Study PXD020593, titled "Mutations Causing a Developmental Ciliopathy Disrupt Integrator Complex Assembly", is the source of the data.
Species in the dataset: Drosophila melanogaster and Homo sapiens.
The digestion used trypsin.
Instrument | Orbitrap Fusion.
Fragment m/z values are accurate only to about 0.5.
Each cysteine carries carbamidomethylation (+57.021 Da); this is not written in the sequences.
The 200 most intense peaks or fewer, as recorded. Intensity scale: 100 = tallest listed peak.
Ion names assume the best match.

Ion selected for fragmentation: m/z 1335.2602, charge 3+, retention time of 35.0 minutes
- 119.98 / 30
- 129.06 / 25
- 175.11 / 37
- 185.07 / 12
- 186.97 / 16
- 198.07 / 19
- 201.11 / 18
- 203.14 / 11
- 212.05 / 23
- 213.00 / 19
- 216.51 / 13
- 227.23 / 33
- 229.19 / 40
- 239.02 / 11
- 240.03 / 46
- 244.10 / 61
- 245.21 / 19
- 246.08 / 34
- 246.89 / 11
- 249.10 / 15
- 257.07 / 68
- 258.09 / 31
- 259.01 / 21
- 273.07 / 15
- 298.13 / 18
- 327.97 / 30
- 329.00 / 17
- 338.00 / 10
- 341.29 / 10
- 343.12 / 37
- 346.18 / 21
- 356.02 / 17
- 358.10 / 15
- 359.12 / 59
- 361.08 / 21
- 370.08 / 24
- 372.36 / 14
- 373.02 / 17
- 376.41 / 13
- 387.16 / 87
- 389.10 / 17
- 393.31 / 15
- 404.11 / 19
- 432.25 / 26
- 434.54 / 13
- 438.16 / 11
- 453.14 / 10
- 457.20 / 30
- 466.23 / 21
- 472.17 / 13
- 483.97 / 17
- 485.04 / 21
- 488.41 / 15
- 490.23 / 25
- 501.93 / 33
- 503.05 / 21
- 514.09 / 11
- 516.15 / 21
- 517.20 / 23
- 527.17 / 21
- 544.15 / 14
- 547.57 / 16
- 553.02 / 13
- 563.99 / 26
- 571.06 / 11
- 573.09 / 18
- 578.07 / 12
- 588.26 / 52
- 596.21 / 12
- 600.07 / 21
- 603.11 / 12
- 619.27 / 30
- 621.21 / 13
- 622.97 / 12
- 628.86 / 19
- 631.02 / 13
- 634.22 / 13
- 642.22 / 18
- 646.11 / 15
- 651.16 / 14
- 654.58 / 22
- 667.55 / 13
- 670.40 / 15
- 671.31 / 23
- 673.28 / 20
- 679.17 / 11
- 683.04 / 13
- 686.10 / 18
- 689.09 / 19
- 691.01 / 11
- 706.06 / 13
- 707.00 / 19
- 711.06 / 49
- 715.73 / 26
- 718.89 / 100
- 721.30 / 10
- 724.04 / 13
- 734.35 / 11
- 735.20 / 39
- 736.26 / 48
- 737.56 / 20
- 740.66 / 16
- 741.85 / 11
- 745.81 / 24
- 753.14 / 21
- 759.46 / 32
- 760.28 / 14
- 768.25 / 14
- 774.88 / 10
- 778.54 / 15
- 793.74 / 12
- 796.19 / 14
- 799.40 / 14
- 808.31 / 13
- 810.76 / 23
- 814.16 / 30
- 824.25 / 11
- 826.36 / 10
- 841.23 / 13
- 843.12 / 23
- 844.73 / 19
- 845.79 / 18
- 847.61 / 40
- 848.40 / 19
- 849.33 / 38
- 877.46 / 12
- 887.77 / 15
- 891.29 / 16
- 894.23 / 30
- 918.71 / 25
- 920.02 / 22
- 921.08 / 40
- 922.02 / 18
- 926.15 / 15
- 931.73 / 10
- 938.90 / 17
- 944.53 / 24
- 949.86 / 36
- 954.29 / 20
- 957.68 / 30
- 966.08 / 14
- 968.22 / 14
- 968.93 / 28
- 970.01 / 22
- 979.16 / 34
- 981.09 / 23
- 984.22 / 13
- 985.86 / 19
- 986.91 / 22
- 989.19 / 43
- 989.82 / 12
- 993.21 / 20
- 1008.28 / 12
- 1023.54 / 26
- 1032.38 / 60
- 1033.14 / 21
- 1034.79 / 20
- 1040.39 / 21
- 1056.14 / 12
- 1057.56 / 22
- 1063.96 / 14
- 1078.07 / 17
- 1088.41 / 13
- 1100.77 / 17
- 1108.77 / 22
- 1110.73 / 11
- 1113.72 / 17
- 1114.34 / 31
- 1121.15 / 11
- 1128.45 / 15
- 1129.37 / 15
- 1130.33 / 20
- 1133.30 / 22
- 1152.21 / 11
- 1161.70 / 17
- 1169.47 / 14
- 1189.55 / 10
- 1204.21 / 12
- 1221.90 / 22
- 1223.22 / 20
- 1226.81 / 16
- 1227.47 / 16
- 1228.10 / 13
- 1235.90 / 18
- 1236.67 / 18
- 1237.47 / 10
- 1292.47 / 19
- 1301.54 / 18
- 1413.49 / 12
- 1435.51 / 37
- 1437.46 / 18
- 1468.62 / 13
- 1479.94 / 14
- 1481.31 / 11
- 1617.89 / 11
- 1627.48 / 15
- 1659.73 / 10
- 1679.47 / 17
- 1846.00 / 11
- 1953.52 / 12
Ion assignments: y1 at 175.11; y2 at 246.08; y3 at 359.12; y4 at 490.23; y5 at 621.21; y6 at 735.20; y8 at 979.16; y12 at 1435.51; b2 at 257.07; b3 at 404.11; b4 at 517.20; b10 2+ at 619.27; b12 2+ at 734.35; b18 2+ at 1114.34; y4-H2O at 472.17; b2-H2O at 239.02; a2 at 229.19; immonium F at 119.98
Candidate: QQFLQTILHQDDNEEEEENEVPDDEMINMMIAR
How sure: 99%
PTMs: none; Formula: C166H259N45O64S3; Calculated monoisotopic mass: 4002.7558 Da; Bond coverage: 14 of 32; From protein: ATP-dependent helicase brm (brm, P25439); Residues: 1262-1294; Taxon: Drosophila melanogaster; Residues whose order the peaks leave open: Q5-Q10, N13-E18, N19-V21, P22-E25, M26-I27